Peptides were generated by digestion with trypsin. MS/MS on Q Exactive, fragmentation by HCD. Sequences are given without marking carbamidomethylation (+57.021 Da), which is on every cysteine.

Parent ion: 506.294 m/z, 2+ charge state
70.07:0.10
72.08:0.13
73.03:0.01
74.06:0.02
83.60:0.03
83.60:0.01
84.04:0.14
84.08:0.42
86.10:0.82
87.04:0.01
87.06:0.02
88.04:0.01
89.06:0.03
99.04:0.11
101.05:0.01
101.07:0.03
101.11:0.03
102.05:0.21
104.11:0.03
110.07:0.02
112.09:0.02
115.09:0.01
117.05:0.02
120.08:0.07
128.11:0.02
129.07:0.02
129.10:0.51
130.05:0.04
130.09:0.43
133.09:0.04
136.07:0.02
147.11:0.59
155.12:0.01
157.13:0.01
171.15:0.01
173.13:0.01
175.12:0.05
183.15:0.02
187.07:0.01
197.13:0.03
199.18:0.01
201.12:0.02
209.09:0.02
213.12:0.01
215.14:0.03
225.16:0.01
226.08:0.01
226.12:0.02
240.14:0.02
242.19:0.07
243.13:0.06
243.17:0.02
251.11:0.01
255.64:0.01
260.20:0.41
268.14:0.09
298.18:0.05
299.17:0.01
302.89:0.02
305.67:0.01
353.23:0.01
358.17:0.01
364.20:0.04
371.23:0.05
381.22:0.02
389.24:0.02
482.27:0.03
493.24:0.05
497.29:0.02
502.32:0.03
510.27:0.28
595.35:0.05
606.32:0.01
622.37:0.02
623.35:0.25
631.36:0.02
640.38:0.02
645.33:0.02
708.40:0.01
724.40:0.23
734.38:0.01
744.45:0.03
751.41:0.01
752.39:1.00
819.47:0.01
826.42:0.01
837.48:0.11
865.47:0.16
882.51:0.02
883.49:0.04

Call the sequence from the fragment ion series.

The precursor sits at m/z 506.294 with charge 2+, so the neutral mass is 1010.573 Da.

Here is the y series, read from the C-terminus and starting from water plus a proton (19.018):
y1 147.11: +128.09 = K
y2 260.20: +113.09 = L/I
y3 389.24: +129.04 = E
y4 502.32: +113.08 = L/I
y5 631.36: +129.04 = E
y6 744.45: +113.09 = L/I
Step from the last y ion to MH+: 267.13 = an unresolved gap

From the N-terminus, the b series, with one proton (1.007) as its origin:
b 268.14: +267.13 = an unresolved gap
b 381.22: +113.08 = L/I
b 510.27: +129.05 = E
b 623.35: +113.08 = L/I
b 752.39: +129.04 = E
b 865.47: +113.08 = L/I
Difference between MH+ less water and the last b ion: 128.10 = K

Sequence with mass gaps: [267.13]LELELK. Each L may be isoleucine.

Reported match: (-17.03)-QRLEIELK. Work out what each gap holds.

267.13 = (-17.03)-QR (calculated 267.133)
Total: 1010.576 Da calculated, 1010.573 Da from the precursor.

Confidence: 0.99
Explained peaks: 752.39 [b6]; 86.10 [immonium L/I]; 147.11 [y1]; 129.10 [y1-H2O]; 130.09 [y1-NH3]; 84.08 [immonium K-NH3]; 260.20 [y2]; 510.27 [b4]; 623.35 [b5]; 724.40 [a6]; 102.05 [immonium E]; 865.47 [b7]; 84.04 [a1]; 837.48 [a7]; 268.14 [b2]; 242.19 [y2-H2O]; 243.13 [int. LE]; 371.23 [y3-H2O]; 595.35 [a5]; 493.24 [b4-NH3]; 364.20 [b3-NH3]; 101.11 [immonium K]; 744.45 [y6]; 482.27 [a4]; 101.07 [immonium Q]; 502.32 [y4]; 215.14 [int. LE-CO]; 497.29 [precursor-H2O^2]; 389.24 [y3]; 381.22 [b3]; 112.09 [immonium R-NH3]; 240.14 [a2]; 243.17 [y2-NH3]; 631.36 [y5]; 251.11 [b2-NH3]; 606.32 [b5-NH3]; 353.23 [a3]; 255.64 [b4^2]; 734.38 [b6-H2O]